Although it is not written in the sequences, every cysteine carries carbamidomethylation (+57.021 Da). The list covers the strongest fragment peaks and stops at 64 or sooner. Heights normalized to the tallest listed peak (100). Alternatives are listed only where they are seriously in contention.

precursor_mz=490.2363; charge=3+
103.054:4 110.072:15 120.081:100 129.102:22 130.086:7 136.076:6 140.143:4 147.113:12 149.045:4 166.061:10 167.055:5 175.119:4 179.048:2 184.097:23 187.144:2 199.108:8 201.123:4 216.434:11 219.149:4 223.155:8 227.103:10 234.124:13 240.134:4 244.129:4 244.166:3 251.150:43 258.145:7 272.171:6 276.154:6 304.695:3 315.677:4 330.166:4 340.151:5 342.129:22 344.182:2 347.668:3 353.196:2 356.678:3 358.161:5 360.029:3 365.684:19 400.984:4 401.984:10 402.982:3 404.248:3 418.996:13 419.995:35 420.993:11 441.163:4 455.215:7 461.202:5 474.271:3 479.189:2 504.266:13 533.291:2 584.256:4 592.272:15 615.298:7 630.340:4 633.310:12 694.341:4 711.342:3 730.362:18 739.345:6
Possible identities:
- LHPEDFPEK(succ)EK | almost certain
Mods: succinylation on K9 | Formula: C66H97N15O23 | Calculated mass: 1467.6882 Da | Precursor mass error: -0.8 ppm | Intensity explained: 62% | Bond coverage: 7 of 10 | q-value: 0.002 | Protein match: NADH dehydrogenase [ubiquinone] 1 subunit C2 (Ndufc2, Q9CQ54) | Residues: 96-106 | Taxon: Mus musculus
Ions assigned:
147.113 → y1
276.154 → y2
504.266 → y3
633.310 → y4
730.362 → y5
365.684 → y5++
251.150 → b2
592.272 → b5
739.345 → b6
129.102 → y1-H2O
130.086 → y1-NH3
258.145 → y2-H2O
615.298 → y4-H2O
356.678 → y5-H2O++
223.155 → a2
711.342 → a6
199.108 → int PE-CO
227.103 → int PE
330.166 → int EK(succ)-CO
340.151 → int EK(succ)-H2O
342.129 → int PED
358.161 → int EK(succ)
455.215 → int PEK(succ)
479.189 → int HPED
584.256 → int PEK(succ)E
110.072 → immonium H
120.081 → immonium F

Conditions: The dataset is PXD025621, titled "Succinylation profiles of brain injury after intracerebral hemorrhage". Sample: Mus musculus. The protease here was trypsin. MS/MS on Q Exactive HF, fragmentation by HCD.